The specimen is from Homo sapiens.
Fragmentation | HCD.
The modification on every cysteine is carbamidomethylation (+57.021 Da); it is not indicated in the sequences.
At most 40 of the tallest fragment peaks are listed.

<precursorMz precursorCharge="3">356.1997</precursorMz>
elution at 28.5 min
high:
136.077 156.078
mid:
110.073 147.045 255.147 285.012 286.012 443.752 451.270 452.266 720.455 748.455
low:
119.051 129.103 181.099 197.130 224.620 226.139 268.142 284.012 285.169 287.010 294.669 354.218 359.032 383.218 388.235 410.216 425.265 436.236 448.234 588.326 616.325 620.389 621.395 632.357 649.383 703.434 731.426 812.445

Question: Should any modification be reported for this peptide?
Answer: No, there is none to report.

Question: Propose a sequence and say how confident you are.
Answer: YQRPAPVVH
Conf.: almost certain, 99%

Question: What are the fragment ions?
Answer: {"imm. Y": 136.077, "y1": 156.078, "imm. H": 110.073, "y8^2": 452.266, "y8-NH3^2": 443.752, "y2": 255.147, "y4": 451.270, "y7^2": 388.235, "y4^2": 226.139, "b5": 616.325, "b3": 448.234, "internal PV": 197.130, "y3": 354.218, "b3^2": 224.620, "a5": 588.326, "internal QR": 285.169, "b7": 812.445}

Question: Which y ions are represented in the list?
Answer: y1, y2, y3, y4, y7 and y8.

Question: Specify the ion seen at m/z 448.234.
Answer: You are looking at b3 at m/z 448.234, which corresponds to the first 3 residues (YQR), charge 1+.